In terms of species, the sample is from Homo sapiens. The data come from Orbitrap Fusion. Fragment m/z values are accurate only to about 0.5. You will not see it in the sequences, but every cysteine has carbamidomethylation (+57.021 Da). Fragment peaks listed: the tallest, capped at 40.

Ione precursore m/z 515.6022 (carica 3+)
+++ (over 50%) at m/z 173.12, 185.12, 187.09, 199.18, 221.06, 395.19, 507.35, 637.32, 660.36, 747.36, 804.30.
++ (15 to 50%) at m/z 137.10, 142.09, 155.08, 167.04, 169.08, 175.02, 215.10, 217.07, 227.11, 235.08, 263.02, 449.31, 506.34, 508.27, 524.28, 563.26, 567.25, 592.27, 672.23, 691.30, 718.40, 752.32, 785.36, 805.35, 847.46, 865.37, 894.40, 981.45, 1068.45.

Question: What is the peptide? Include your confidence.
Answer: LTFDSSFSPNTGK(+8.01)K(+8.01) [99%]

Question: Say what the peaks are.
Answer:
m/z 660.36: y(6)
m/z 747.36: y(7)
m/z 395.19: y(11)+++
m/z 187.09: a(2)
m/z 592.27: y(11)++
m/z 137.10: y(1)-H2O
m/z 894.40: y(8)
m/z 1068.45: y(10)
m/z 155.08: y(1)
m/z 215.10: b(2)
m/z 981.45: y(9)
m/z 449.31: y(4)
m/z 175.02: y(3)++
m/z 563.26: y(5)

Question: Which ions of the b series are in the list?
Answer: b2.

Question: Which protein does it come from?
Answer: Non-selective voltage-gated ion channel VDAC1 (VDAC1, P21796), residues 97 to 110.